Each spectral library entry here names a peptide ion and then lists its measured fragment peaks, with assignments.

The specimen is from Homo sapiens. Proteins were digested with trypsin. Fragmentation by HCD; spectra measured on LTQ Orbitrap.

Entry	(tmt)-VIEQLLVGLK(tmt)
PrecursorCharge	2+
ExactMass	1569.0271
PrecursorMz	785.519
# Peak m/z	Abund (%)	Ion
110.071	19
120.081	12
136.076	12
230.170	100	cleaved tag
301.243	31	a1+
329.238	60	b1+
343.254	7
371.192	10	int. IEQ
376.276	54	y1+
442.323	39	b2+
463.308	12
489.360	20	y2+
527.376	12
543.370	8	a3+
546.381	73	y3+
571.365	40	b3+
588.393	7
640.459	9
645.450	48	y4+
649.386	12
671.429	13	a4+
699.424	66	b4+
709.482	6
713.477	7
720.424	26
727.493	16
758.534	39	y5+
777.014	6	prec-NH3++
812.508	66	b5+
833.510	10
871.620	19	y6+
897.596	8	a6+
925.593	59	b6+
955.603	12
999.679	15	y7+
1024.666	29	b7+
1081.684	15	b8+
1128.720	20	y8+
1241.806	18	y9+
1415.916	7
END
Certainty: almost certain